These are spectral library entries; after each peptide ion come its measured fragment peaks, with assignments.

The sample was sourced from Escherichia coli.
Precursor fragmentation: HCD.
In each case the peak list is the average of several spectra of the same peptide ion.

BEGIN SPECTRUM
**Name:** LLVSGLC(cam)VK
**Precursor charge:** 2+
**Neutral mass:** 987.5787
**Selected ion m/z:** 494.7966
mz                    Relative intensity    Ion
-----------------------------------------------------------------
69.070                13
70.065                141
72.081                242                   immonium V
74.060                64
84.045                50
84.081                86                    immonium K-NH3
86.096                999                   immonium L/I
86.102                20
87.055                30
88.039                18
101.071               45
102.055               64
104.053               62
110.071               118
112.087               15
115.087               11
120.081               129
129.066               11
129.102               169                   y1-H2O
130.065               15
130.086               41                    y1-NH3
133.043               18                    immonium C(cam)
136.076               74
141.102               16
143.118               29                    int. GL-CO
145.097               14
147.113               70                    y1
155.081               25
157.097               18
157.133               36
158.092               17
159.092               27
159.113               18                    int. VS-CO
169.098               11                    int. VS-H2O
169.134               60
171.113               21                    int. GL
171.149               14
173.092               58
173.129               39
175.119               118
181.134               15
183.113               16
183.149               29
185.129               41
185.165               60                    int. LV-CO
186.124               13
187.107               23                    int. VS
187.144               64
197.129               31
199.181               347                   a2
200.140               12
201.087               26
201.123               36
211.144               14
213.160               22                    int. LV
215.139               33
215.796               17
217.137               53
218.150               11
227.175               191                   b2
228.134               12
229.119               11
233.132               67
233.165               13
243.135               12
245.132               19
246.181               21                    y2
251.151               12
258.146               15                    int. SGL
261.127               19
282.182               12
286.148               11
288.203               23
303.177               13
322.188               19
327.167               11
389.252               13
402.246               12
406.212               41                    y3
414.720               12
426.236               11
515.332               13
527.298               12
531.289               22
550.799               11
570.336               15
576.317               38                    y5
598.331               22
644.367               17
663.350               105                   y6
687.381               15
690.367               13
727.389               12
762.419               110                   y7
773.432               23
800.466               15
828.436               16
875.502               14                    y8
876.480               11
963.528               11
END SPECTRUM
Reliability: very high

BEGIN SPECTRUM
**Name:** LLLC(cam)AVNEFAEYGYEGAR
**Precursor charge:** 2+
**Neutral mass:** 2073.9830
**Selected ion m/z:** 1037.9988
mz                    Relative intensity    Ion
-----------------------------------------------------------------
120.081               111                   immonium F
129.102               92
131.118               90
133.043               120                   immonium C(cam)
136.076               189                   immonium Y
147.113               61
175.119               238                   y1
199.181               432                   a2
204.080               73                    int. C(cam)A-CO
227.176               813                   b2
232.075               175                   int. C(cam)A
244.093               56                    int. NE
254.150               175
274.122               215                   int. LC(cam)
303.178               319                   y3
331.143               214                   int. C(cam)AV
340.259               184                   b3
345.159               396                   int. LC(cam)A
357.286               71
367.234               158
387.206               180                   int. LLC(cam)
432.222               151                   y4
444.228               186                   int. LC(cam)AV
458.243               277                   int. LLC(cam)A
500.290               93                    b4
512.289               71
529.317               77
543.332               98                    a5
557.311               210
571.328               158                   b5
595.280               113                   y5
642.400               69                    a6
652.304               430                   y6
670.397               107                   b6
815.368               515                   y7
944.411               423                   y8
1015.447              625                   y9
1162.518              750                   y10
1273.552              74                    y11-H2O
1291.560              349                   y11
1388.576              100                   y12-NH3
1405.602              999                   y12
1504.669              406                   y13
1575.707              349                   y14
1735.735              170                   y15
END SPECTRUM
Reliability: very high

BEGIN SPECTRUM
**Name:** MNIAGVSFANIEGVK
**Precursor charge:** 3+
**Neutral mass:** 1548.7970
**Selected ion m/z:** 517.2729
mz                    Relative intensity    Ion
-----------------------------------------------------------------
110.073               142
115.088               62
116.072               739
120.082               999                   immonium F
127.087               44
129.067               50
129.103               242                   y1-H2O
130.088               101                   y1-NH3
136.077               220
143.119               47
147.114               166                   y1
155.083               75
155.119               46
157.134               49
159.093               46
169.098               39
169.135               129
171.151               287
173.130               89
175.121               191
183.114               50
183.151               137
185.166               98
186.089               51
191.119               38
197.130               109
197.166               48
199.145               112
199.182               56
200.140               113
201.124               64
207.114               160
211.145               99
213.161               56
215.140               203
217.118               170
217.136               40
226.120               82                    int. GVS-H2O
229.157               250                   y2-NH3
230.116               46
235.109               42
235.146               75
240.099               42
243.136               153
244.132               49                    int. GVS
244.167               66
245.112               153
246.093               199                   b2
251.152               87
258.112               52
268.167               64
303.205               113                   y3
323.173               61
330.198               40                    y6(2+)
359.176               111                   b3
364.236               66
407.754               103
414.239               44                    y4-H2O
432.248               104                   y4
441.237               112
461.288               62
464.295               77
467.246               153
473.226               39
487.237               68                    b5
489.299               96
519.814               83
528.322               151
545.336               60                    y5
554.326               45
562.336               44
565.312               91
573.381               204
580.270               98
583.836               61
586.303               63                    b6
592.846               210
594.292               94
604.317               48
605.324               59
636.352               159
649.393               192
649.886               97
659.375               211                   y6
679.354               62
707.379               192
709.409               48
710.439               49
713.382               53                    y7-NH3
730.417               236                   y7
749.428               75
769.499               130
792.425               223
804.431               73
836.467               505
877.482               41                    y8
917.521               77
918.512               46
921.475               39
964.514               75                    y9
END SPECTRUM
Reliability: very high

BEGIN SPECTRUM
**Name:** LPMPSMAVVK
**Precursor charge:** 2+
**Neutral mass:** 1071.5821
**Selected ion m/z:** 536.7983
mz                    Relative intensity    Ion
-----------------------------------------------------------------
81.265                36
84.045                67
84.082                190                   immonium K-NH3
86.097                922                   immonium L/I
87.056                23
98.061                26
101.072               67
102.056               30
104.054               338                   immonium M
110.072               119
115.087               23
116.072               46
120.082               187
126.056               29
129.103               393                   y1-H2O
130.087               92                    y1-NH3
136.077               78
141.103               25
147.114               165                   y1
149.046               24
153.103               334
155.082               21
169.135               21
171.114               50                    int. AV
173.130               30
175.120               97
177.104               24
183.150               321                   a2
185.093               36                    int. PS
185.166               33
197.130               26
199.109               34
200.141               119
201.107               600
201.123               27
207.114               22
211.145               398                   b2
214.120               39
215.141               30
217.138               50
221.130               320
227.104               34
230.106               23
235.109               53
242.188               36
244.167               35
245.133               23
246.182               72                    y2
249.125               47
298.124               37
299.064               111
302.154               25                    int. MAV
306.147               22
324.176               73                    b3-H2O
342.186               50                    b3
345.252               43                    y3
358.211               84
359.176               23
366.153               31
366.212               251                   y7(2+)
381.203               23
387.172               186                   int. PSMA
389.253               28
391.199               26
415.040               34
416.290               42                    y4
431.733               43                    y8(2+)
458.246               47
460.290               23
468.231               49
480.259               111                   y9(2+)
486.241               220                   int. PSMAV
487.757               24
492.298               56
517.312               148
518.215               27
547.328               32                    y5
557.314               22
567.300               26
585.310               100                   int. PSMAVV
607.330               30
615.266               30                    int. PMPSMA
617.280               41
618.362               97
621.340               59
628.344               31
634.363               72                    y6
697.405               74
704.376               24
713.406               21                    y7-H2O
714.333               35
715.421               102
728.353               23                    b7
731.416               999                   y7
761.399               184
768.378               21
825.397               146
862.457               191                   y8
892.463               20
959.513               80                    y9
END SPECTRUM
Reliability: very high